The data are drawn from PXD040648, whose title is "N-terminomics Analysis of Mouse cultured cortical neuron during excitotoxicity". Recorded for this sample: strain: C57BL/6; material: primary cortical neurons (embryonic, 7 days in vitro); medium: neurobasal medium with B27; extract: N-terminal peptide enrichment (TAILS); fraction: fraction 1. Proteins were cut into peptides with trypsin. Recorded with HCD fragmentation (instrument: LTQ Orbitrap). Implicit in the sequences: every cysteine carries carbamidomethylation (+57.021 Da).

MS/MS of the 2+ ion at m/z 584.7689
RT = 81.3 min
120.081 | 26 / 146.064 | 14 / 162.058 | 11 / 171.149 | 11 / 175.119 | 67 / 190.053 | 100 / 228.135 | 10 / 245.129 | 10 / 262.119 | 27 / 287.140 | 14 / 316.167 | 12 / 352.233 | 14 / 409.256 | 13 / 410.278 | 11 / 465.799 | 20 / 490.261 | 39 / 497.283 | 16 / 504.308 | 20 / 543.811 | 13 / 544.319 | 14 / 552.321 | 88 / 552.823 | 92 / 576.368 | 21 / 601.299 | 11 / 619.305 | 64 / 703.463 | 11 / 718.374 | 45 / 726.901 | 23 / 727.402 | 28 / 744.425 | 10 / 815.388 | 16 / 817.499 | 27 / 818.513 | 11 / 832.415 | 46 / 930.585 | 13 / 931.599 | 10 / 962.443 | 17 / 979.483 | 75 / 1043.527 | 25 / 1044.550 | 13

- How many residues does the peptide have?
  A total of 9 residues.

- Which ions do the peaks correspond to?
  [(175.119, "y1 +R"), (490.261, "y4 +SVE"), (619.305, "y5 +E"), (718.374, "y6 +V"), (832.415, "y7 +N"), (979.483, "y8 +F"), (190.053, "b1 +(+42.01)-M(+15.99)"), (601.299, "y5-H2O"), (815.388, "y7-NH3"), (162.058, "a1"), (262.119, "int(FN)"), (120.081, "Imm-F")]

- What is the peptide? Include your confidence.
  (+42.01)-M(+15.99)FNVESVER
Confidence in the match: very strong

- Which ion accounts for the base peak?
  The ion b1 gives the peak at m/z 190.053; it corresponds to the first residue (M), charge 1+.

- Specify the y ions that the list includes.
  y1, y4, y5, y6, y7 and y8.

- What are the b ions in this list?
  b1.